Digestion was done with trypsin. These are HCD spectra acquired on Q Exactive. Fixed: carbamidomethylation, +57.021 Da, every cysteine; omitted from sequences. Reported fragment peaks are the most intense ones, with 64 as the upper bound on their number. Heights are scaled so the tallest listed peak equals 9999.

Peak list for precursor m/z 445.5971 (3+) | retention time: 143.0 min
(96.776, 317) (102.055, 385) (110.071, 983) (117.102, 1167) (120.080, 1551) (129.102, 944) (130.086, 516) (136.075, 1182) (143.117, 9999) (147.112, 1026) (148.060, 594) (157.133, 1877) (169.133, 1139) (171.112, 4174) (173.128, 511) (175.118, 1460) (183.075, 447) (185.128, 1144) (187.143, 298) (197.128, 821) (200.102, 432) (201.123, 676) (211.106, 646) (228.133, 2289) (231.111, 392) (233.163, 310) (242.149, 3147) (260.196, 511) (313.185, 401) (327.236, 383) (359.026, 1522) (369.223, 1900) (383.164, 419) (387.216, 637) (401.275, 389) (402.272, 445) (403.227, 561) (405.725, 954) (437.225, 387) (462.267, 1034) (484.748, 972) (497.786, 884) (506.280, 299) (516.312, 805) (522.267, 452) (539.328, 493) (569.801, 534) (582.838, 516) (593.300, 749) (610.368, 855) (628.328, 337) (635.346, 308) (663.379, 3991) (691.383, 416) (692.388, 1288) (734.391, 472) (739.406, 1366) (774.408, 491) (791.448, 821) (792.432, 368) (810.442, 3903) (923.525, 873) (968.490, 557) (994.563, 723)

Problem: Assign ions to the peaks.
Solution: 102.055 (immonium E), 110.071 (immonium H), 129.102 (y1-H2O), 130.086 (y1-NH3), 143.117 (a2), 147.112 (y1), 157.133 (int LA-CO), 171.112 (b2), 185.128 (int LA), 201.123 (y2-NH3), 228.133 (b3), 242.149 (int GLA), 402.272 (y4), 405.725 (y8++), 462.267 (y9++), 497.786 (y10++), 539.328 (y5), 582.838 (y12++), 610.368 (y6), 739.406 (y7), 792.432 (y8-H2O), 810.442 (y8), 923.525 (y9), 994.563 (y10)

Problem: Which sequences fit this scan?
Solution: AVGLAIAEAHLAAK (prob. 99%)

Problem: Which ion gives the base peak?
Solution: The ion a2 accounts for m/z 143.117: the first 2 residues (AV), charge 1+, minus CO.

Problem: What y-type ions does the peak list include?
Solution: y1, y4, y5, y6, y7, y8, y9, y10 and y12.

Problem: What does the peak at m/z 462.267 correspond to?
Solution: Ion y9++ is the peak at m/z 462.267: the last 9 residues (IAEAHLAAK), charge 2+.

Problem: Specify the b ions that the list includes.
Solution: b2 and b3.